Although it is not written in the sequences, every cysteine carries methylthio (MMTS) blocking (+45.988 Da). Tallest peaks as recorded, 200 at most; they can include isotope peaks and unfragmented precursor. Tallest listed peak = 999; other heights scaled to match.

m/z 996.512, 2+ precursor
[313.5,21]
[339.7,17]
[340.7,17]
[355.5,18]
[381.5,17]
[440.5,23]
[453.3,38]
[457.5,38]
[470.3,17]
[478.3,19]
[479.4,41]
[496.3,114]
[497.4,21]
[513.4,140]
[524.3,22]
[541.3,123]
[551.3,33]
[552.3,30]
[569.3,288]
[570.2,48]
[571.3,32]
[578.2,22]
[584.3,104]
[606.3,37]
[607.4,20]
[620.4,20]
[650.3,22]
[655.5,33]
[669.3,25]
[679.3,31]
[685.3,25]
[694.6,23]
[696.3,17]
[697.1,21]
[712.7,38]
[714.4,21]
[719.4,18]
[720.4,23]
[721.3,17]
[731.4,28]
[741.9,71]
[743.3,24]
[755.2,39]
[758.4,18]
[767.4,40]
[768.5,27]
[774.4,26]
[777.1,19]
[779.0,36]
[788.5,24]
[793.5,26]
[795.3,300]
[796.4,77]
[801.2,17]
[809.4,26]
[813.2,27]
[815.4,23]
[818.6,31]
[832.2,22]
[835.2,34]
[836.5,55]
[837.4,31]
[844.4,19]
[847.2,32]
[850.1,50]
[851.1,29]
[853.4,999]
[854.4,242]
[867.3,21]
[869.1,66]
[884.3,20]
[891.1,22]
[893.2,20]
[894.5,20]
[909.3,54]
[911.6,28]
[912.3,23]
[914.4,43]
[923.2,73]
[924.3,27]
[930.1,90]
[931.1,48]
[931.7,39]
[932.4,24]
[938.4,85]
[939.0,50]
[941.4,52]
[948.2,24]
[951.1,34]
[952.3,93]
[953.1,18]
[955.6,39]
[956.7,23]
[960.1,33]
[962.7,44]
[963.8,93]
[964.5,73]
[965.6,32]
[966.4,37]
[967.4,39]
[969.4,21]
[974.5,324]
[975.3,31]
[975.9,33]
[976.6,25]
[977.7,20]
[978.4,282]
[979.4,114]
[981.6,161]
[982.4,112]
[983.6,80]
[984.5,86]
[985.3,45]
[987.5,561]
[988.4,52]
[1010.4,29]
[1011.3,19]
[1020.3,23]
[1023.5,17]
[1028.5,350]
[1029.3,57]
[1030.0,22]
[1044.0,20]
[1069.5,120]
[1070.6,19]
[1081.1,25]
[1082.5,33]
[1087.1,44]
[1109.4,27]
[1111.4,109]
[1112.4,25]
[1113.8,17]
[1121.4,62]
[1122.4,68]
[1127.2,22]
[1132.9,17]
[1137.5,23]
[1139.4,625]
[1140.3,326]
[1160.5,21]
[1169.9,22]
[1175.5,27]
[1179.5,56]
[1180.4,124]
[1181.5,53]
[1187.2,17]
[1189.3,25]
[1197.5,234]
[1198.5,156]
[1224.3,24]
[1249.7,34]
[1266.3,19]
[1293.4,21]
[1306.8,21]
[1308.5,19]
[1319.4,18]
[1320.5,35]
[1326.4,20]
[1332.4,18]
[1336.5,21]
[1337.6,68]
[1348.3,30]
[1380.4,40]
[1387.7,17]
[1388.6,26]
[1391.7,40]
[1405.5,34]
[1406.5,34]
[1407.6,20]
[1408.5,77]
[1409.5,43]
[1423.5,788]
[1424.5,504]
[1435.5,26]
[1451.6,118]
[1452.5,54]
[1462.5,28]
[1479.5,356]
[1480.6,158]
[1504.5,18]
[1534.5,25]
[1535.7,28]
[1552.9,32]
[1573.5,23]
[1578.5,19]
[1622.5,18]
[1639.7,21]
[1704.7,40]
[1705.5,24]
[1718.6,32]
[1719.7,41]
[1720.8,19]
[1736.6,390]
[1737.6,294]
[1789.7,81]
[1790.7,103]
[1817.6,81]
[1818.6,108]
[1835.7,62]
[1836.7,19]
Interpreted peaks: 513.4 y4, 584.3 y5, 853.4 y8, 982.4 y9, 1069.5 y10, 1197.5 y11, 1423.5 y13, 1639.7 y15, 1736.6 y16, 569.3 b5, 795.3 b7, 923.2 b8, 1010.4 b9, 1139.4 b10, 1337.6 b12, 1408.5 b13, 1479.5 b14, 1704.7 b16, 1817.6 b17, 496.3 y4-NH3, 964.5 y9-H2O, 1179.5 y11-H2O, 1180.4 y11-NH3, 1535.7 y14-NH3, 1719.7 y16-NH3, 551.3 b5-H2O, 1121.4 b10-H2O, 1122.4 b10-NH3, 1320.5 b12-NH3, 1462.5 b14-NH3, 541.3 a5, 767.4 a7, 1111.4 a10, 1451.6 a14, 987.5 precursor-H2O^2+, 497.4 y4-NH3 isotope, 570.2 b5 isotope, 796.4 b7 isotope, 854.4 y8 isotope, 924.3 b8 isotope, 965.6 y9-H2O isotope, 1011.3 b9 isotope, 1070.6 y10 isotope, 1140.3 b10 isotope, 1181.5 y11-NH3 isotope, 1198.5 y11 isotope, 1409.5 b13 isotope, 1424.5 y13 isotope, 1480.6 b14 isotope, 1720.8 y16-NH3 isotope, 1737.6 y16 isotope, 1818.6 b17 isotope
ID: VRPSEPEQSEPTAAPQLR (high, 99%)
Mods: none
Chemical formula: C84H138N26O30
Theoretical neutral mass: 1991.0072 Da
Measured neutral mass: 1991.009 Da
Order not fixed by the main ion series: V1-R2, S4-E5, P6-E7, P11-T12, P15-Q16

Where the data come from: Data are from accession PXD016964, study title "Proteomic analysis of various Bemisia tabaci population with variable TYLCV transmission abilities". Sample organism: Bemisia tabaci. The sample: material: whole adult insects; medium: cotton seedlings. Digestion protease: trypsin. Data were collected on LTQ Orbitrap Velos. Low-resolution MS/MS; allow 0.5 m/z on fragment masses.